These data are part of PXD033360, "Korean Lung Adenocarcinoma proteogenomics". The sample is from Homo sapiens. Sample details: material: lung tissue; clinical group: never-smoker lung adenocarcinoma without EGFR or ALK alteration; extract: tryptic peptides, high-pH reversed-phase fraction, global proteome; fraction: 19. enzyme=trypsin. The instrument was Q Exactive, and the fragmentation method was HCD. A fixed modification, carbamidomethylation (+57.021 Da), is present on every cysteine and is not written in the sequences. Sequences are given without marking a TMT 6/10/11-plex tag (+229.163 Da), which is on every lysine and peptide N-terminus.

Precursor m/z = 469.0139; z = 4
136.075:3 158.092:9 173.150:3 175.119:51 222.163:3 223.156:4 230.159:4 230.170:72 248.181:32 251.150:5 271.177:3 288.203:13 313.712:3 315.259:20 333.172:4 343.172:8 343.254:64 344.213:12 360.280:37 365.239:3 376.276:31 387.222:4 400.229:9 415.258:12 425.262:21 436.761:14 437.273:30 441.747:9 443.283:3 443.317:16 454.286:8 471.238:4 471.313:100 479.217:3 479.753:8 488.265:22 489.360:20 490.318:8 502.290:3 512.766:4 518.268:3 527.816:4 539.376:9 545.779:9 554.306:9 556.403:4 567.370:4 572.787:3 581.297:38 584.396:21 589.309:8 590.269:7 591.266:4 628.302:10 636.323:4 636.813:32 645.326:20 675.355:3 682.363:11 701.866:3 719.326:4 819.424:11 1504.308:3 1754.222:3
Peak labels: 175.119 = y1; 288.203 = y2; 425.262 = y3; 554.306 = y4; 682.363 = y5; 819.424 = y6; 488.265 = y7^2; 545.779 = y8^2; 581.297 = y9^2; 645.326 = y10^2; 701.866 = y11^2; 343.254 = b1; 471.313 = b2; 584.396 = b3; 527.816 = b7^2; 158.092 = y1-NH3; 271.177 = y2-NH3; 333.172 = y5-NH3^2; 479.753 = y7-NH3^2; 572.787 = y9-NH3^2; 636.323 = y10-H2O^2; 636.813 = y10-NH3^2; 454.286 = b2-NH3; 567.370 = b3-NH3; 315.259 = a1; 443.317 = a2; 556.403 = a3; 223.156 = int. HI-CO; 251.150 = int. HI; 343.172 = int. ADR; 230.170 = cleaved tag
Likeliest peptide: LQLQADRHQEHIR, almost certain, 99%
Elemental formula: C77[13C]4H134N27[15N]O23 | Matched intensity: 66% | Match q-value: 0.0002 | Protein match: DNA repair protein RAD50 (RAD50, Q92878) | Organism: Homo sapiens | Precursor neutral mass: 1872.026 Da